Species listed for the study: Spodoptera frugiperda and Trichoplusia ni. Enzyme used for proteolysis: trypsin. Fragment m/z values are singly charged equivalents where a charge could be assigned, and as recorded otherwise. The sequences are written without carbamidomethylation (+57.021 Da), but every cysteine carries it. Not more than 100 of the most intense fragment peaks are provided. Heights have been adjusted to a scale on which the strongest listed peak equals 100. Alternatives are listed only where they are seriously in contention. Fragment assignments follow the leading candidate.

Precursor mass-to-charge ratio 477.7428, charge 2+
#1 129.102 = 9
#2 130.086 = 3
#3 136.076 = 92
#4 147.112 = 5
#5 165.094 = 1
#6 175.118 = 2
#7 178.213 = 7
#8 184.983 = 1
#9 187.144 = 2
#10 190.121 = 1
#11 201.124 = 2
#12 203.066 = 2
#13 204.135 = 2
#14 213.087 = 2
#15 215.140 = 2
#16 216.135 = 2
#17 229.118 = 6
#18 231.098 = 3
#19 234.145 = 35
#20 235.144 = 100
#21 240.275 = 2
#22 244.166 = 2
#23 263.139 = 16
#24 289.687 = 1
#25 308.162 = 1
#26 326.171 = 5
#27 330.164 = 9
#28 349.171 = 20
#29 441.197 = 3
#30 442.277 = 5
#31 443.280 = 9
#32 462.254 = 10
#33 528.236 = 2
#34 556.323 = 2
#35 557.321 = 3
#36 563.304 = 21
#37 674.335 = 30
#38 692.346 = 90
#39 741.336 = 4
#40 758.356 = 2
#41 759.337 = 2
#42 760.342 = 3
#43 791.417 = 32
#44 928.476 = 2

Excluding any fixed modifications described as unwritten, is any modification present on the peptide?
No modification to report.

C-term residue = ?
Lysine, written K.

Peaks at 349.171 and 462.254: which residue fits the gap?
That is a gap of 113.083, so it matches leucine or isoleucine (L/I) (residue mass 113.084).

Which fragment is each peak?
129.102 = y1-H2O; 130.086 = y1-NH3; 136.076 = imm(Y); 147.112 = y1; 187.144 = int. TL-CO; 201.124 = int. VE-CO; 203.066 = int. DS; 213.087 = int. ET-H2O; 215.140 = int. TL; 216.135 = y2-H2O; 229.118 = int. VE; 231.098 = int. ET; 234.145 = y2; 235.144 = a2; 263.139 = b2; 330.164 = int. VET; 349.171 = y3; 462.254 = y4; 563.304 = y5; 674.335 = y6-H2O; 692.346 = y6; 791.417 = y7

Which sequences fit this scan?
{"YVETLDSK": "99%"}

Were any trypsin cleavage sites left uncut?
Missed sites: 0.

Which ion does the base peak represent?
The peak at m/z 235.144 is the ion a2, which here means the first 2 residues (YV), charge 1+, minus CO.